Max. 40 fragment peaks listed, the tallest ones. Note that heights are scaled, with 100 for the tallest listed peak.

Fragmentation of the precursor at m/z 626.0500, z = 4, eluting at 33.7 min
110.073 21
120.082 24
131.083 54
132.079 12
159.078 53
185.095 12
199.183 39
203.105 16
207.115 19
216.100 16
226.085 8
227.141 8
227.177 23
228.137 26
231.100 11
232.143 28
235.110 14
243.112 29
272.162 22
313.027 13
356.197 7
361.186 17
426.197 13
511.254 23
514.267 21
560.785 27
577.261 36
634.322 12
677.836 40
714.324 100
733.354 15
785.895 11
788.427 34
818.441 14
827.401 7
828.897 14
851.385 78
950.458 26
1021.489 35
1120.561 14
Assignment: SALNQTTESSQSFVAVHHSEEGR (secure, 99%)
PTMs: none
Formula: C103H161N33O40
Calculated monoisotopic mass: 2500.1579 Da
Intensity explained: 84%
Cleavages seen: 14 of 22
Source protein: E3 ubiquitin-protein ligase Praja-2 (PJA2, O43164)
Location: 107-129
Species: Homo sapiens
Residues the ladder does not order: S1-A2, N4-Q5, T6-E8, S9-Q11, S19-E20, G22-R23
Explained peaks: 110.07 imm H | 120.08 imm F | 131.08 a2 | 159.08 b2 | 185.10 internal TT-H2O | 203.11 internal TT | 207.12 internal SF-CO | 216.10 internal SQ | 228.14 internal LN | 231.10 internal TE | 232.14 y2 | 235.11 internal SF | 243.11 internal NQ | 272.16 b3 | 356.20 internal LNQ | 361.19 y3 | 426.20 y7²⁺ | 511.25 y9²⁺ | 514.27 b5 | 560.79 y10²⁺ | 577.26 y5 | 634.32 y11²⁺ | 677.84 y12²⁺ | 714.32 y6 | 733.35 y13-NH3²⁺ | 827.40 b8-H2O | 828.90 y15²⁺ | 851.39 y7 | 950.46 y8 | 1021.49 y9 | 1120.56 y10

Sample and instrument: Source organism: Homo sapiens. Peptide fragmentation: HCD.